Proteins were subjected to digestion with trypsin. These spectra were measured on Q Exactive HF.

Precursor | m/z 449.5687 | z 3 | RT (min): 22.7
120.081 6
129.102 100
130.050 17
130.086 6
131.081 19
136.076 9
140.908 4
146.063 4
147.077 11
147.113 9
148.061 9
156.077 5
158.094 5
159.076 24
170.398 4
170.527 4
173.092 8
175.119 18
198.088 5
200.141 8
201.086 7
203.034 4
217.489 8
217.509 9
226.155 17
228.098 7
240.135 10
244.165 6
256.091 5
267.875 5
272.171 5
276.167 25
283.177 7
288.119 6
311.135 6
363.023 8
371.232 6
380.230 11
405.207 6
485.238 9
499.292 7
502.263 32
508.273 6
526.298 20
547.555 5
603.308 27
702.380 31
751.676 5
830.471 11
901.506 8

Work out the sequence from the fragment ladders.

The uncharged mass of the precursor at m/z 449.5687 (3+) is 1345.684 Da.

From a start of water plus a proton (19.018), the y ions read from the C-terminal end:
y1 175.119: +156.101 = R
y2 276.167: +101.048 = T
y3 405.207: +129.040 = E
y4 502.263: +97.056 = P
y5 603.308: +101.045 = T
y6 702.380: +99.072 = V
y7 830.471: +128.091 = K
y8 901.506: +71.035 = A
End of the y ladder to MH+: 445.19 = an unassigned stretch

Result: [445.19 Da]AKVTPETR, incomplete where a mass is shown.

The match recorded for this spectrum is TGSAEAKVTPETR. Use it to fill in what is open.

445.19 Da is TGSAE, whose residues add up to 445.181.
Total: 1345.684 Da calculated, 1345.684 Da from the precursor.

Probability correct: 0.99
Peak assignments: a2 (131.081) | y1-NH3 (158.094) | b2 (159.076) | y1 (175.119) | b3-H2O (228.098) | y2 (276.167) | int SAE (288.119) | y3 (405.207) | y4-NH3 (485.238) | y4 (502.263) | y5 (603.308) | y6 (702.380) | y7 (830.471) | y8 (901.506)